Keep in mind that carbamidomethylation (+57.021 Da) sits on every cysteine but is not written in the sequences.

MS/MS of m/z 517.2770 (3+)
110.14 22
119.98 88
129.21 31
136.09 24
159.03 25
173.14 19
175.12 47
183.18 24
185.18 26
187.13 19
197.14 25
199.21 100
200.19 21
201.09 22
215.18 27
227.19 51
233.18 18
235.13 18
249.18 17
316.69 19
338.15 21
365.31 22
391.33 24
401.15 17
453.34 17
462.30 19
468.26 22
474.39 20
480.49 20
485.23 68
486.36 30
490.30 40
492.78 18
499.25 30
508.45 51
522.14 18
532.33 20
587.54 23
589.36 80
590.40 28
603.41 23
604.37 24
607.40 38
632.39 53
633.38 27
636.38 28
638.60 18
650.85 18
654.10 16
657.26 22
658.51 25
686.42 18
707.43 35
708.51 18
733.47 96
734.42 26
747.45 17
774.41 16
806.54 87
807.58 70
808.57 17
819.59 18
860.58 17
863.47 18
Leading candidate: ELQHVPITFFYR - 99%
Modifications: none
Molecular formula: C75H108N18O18
Calculated mass: 1548.8089 Da
Explained intensity: 38%
Cleavages seen: 7 of 11
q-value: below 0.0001
Source protein: Transmembrane protein (TGME49_271270, S8GJ09)
Location: 776-787
Protein's organism: Toxoplasma gondii
Neutral mass: 1548.809 Da
Order not shown by the fragments: E1-H4, P6-I7
Peaks accounted for:
* 110.14 = imm H
* 119.98 = imm F
* 136.09 = imm Y
* 175.12 = y1
* 215.18 = a2
* 338.15 = y2
* 485.23 = y3
* 486.36 = y3 M+1
* 490.30 = b4-H2O
* 508.45 = b4
* 522.14 = y8++
* 589.36 = b5-H2O
* 607.40 = b5
* 632.39 = y4
* 633.38 = y4 M+1
* 733.47 = y5
* 734.42 = y5 M+1

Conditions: The sample is from Toxoplasma gondii. For digestion, trypsin was used. For these measurements the instrument was Orbitrap Eclipse. Fragment m/z values are accurate only to about 0.5.